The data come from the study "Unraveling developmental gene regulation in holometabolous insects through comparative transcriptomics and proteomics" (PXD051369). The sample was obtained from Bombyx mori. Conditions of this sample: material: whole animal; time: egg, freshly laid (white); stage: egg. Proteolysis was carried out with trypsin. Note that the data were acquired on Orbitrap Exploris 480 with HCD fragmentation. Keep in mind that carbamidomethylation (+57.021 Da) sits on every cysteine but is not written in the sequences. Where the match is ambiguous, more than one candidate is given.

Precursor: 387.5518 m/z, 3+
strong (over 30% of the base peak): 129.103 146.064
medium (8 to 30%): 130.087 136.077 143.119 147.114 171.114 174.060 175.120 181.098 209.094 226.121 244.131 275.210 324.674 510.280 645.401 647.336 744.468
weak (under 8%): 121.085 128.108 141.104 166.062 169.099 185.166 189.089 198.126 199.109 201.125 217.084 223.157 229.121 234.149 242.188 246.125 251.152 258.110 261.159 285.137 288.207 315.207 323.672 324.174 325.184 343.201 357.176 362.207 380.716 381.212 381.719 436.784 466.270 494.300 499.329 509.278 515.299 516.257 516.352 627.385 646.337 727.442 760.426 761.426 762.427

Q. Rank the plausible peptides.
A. [Acetyl]-MDKVEQLKK 99%

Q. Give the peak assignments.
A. y1-H2O at 129.103, y1-NH3 at 130.087, a1 at 146.064, y1 at 147.114, b1 at 174.060, b3^2 at 209.094, y2 at 275.210, DKV internal at 343.201, y7^2 at 436.784, y8^2 at 494.300, y4-NH3 at 499.329, b4 at 516.257, y4 at 516.352, y5-H2O at 627.385, y5 at 645.401, y6-NH3 at 727.442, y6 at 744.468

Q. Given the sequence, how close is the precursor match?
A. Error +5.6 ppm vs. calculated m/z 387.5496.

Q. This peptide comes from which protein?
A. Stress-induced-phosphoprotein 1 (HOP, Q5CCL7), residues 1 to 9.

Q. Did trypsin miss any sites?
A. 2, after K3 and K8.

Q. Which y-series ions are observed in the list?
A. y1, y2, y4, y5, y6, y7 and y8.